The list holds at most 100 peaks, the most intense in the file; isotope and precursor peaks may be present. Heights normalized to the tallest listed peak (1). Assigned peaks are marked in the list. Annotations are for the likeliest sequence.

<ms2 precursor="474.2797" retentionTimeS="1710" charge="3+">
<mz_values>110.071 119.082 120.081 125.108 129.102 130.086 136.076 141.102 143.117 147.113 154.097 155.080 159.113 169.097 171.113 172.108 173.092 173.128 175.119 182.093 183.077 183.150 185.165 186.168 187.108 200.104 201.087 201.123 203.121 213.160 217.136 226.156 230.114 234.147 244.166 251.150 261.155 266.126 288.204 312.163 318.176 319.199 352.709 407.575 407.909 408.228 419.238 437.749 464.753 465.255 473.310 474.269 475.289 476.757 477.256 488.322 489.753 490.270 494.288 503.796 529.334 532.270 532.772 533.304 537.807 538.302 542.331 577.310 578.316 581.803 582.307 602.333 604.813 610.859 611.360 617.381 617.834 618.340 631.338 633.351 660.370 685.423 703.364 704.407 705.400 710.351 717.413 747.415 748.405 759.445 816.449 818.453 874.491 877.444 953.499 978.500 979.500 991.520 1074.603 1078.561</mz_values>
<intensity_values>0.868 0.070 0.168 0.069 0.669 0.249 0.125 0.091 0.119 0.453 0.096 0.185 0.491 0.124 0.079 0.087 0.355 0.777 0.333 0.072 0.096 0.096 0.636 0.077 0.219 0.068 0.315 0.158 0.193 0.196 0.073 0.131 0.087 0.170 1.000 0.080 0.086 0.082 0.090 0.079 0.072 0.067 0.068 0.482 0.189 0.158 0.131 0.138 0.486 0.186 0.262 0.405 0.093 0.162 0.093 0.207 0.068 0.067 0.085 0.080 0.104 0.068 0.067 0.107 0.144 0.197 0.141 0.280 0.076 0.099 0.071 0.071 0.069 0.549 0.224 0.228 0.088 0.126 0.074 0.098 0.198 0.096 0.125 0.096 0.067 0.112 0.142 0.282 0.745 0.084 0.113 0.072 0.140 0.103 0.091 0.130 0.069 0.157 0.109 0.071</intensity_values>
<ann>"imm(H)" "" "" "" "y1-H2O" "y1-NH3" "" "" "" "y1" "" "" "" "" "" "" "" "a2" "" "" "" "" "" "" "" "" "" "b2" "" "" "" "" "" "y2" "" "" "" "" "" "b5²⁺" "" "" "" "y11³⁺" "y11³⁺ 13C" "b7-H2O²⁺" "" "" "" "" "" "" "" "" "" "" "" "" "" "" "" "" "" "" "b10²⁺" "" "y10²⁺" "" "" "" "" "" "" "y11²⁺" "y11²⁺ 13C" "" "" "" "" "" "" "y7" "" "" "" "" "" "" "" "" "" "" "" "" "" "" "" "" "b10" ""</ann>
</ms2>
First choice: TVHERIPLAGLSK
Posterior probability: 99%
Also possible: none in contention
Modified residues: none; Explained intensity: 29%; Bond coverage: 7 of 12; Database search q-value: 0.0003; Order not shown by the fragments: T1-V2, E4-R5, P7-G10

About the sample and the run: Species listed for the study: Homo sapiens and Mus musculus. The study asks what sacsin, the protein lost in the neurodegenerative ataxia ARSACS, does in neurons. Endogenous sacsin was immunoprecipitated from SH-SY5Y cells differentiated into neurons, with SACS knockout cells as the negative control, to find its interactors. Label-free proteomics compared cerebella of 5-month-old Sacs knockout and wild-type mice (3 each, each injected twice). Experimental condition: strain: C57BL/6; material: cerebellum; genotype: wild type; extract: whole tissue lysate (8 M urea); method: Orbitrap Exploris 480. Peptides were produced with trypsin as the protease. Acquired with HCD fragmentation.